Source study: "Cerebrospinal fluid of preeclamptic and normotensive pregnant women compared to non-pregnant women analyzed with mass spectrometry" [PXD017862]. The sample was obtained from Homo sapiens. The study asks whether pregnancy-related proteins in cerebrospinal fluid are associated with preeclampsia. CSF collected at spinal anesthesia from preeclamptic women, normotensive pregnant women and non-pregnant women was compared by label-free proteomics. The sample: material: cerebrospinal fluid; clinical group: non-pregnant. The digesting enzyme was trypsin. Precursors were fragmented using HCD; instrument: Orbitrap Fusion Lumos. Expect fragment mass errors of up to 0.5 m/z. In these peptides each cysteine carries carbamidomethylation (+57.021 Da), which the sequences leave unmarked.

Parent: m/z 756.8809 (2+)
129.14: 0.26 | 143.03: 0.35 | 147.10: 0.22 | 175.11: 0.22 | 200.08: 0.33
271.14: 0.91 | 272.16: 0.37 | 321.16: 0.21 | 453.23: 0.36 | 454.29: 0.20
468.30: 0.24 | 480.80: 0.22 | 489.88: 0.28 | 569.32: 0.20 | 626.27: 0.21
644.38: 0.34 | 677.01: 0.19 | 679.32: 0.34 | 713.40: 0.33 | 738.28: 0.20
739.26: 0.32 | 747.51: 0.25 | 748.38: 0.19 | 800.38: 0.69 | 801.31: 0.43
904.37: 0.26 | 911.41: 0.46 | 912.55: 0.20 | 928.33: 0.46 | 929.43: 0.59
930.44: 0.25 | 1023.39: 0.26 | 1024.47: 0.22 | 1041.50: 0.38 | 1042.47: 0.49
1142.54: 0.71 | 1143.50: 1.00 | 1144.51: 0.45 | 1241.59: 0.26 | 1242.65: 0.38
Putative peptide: AAQVTIQ(+0.98)SSGTFSSK
Confidence in the match: 65%
Alternative assignments: AAQ(+0.98)VTIQSSGTFSSK [25%]
Positional isomers that this scan does not fully resolve.
Observed mass: 1511.747 Da
Peaks accounted for for the leading candidate:
129.14: 0.26 = y1-H2O | 143.03: 0.35 = b2 | 147.10: 0.22 = y1 | 175.11: 0.22 = ? | 200.08: 0.33 = ?
271.14: 0.91 = b3 | 272.16: 0.37 = ? | 321.16: 0.21 = y3 | 453.23: 0.36 = b5-H2O | 454.29: 0.20 = ?
468.30: 0.24 = y4 | 480.80: 0.22 = ? | 489.88: 0.28 = ? | 569.32: 0.20 = y5 | 626.27: 0.21 = y6
644.38: 0.34 = ? | 677.01: 0.19 = y13-H2O++ | 679.32: 0.34 = ? | 713.40: 0.33 = y7 or b7 | 738.28: 0.20 = ?
739.26: 0.32 = ? | 747.51: 0.25 = ? | 748.38: 0.19 = ? | 800.38: 0.69 = y8 | 801.31: 0.43 = y8 M+1
904.37: 0.26 = ? | 911.41: 0.46 = ? | 912.55: 0.20 = ? | 928.33: 0.46 = ? | 929.43: 0.59 = y9
930.44: 0.25 = y9 M+1 | 1023.39: 0.26 = ? | 1024.47: 0.22 = ? | 1041.50: 0.38 = ? | 1042.47: 0.49 = y10
1142.54: 0.71 = ? | 1143.50: 1.00 = y11 | 1144.51: 0.45 = y11 M+1 | 1241.59: 0.26 = ? | 1242.65: 0.38 = y12